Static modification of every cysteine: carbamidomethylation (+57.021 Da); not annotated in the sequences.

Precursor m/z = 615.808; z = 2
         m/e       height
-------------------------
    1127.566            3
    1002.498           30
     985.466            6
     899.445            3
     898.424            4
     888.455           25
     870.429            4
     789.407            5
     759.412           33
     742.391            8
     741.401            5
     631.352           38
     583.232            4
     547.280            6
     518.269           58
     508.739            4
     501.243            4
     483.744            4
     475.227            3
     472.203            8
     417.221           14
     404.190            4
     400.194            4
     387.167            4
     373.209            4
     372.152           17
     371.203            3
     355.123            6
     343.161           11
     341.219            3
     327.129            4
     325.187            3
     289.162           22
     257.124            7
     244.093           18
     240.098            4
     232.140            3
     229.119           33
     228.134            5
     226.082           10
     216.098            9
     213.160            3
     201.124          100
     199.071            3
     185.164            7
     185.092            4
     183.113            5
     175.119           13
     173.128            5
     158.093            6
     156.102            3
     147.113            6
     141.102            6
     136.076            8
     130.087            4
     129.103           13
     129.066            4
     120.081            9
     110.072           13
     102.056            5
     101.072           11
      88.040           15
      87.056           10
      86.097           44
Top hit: DINEQITQGGR, 0.99
Chemical formula: C49H83N17O20 | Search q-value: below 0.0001
Ions assigned: [(175.119, "y1"), (232.140, "y2"), (289.162, "y3"), (417.221, "y4"), (518.269, "y5"), (631.352, "y6"), (759.412, "y7"), (888.455, "y8"), (1002.498, "y9"), (229.119, "b2"), (343.161, "b3"), (472.203, "b4"), (158.093, "y1-NH3"), (400.194, "y4-NH3"), (501.243, "y5-NH3"), (741.401, "y7-H2O"), (742.391, "y7-NH3"), (371.203, "y7-H2O++"), (985.466, "y9-NH3"), (583.232, "b5-NH3"), (88.040, "a1"), (201.124, "a2"), (216.098, "NE-CO internal"), (226.082, "NE-H2O internal"), (228.134, "IN internal"), (244.093, "NE internal"), (372.152, "NEQ internal"), (86.097, "imm(L/I)"), (87.056, "imm(N)"), (101.072, "imm(Q)"), (102.056, "imm(E)")]

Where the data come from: The digest was prepared with trypsin. Precursors were fragmented using HCD.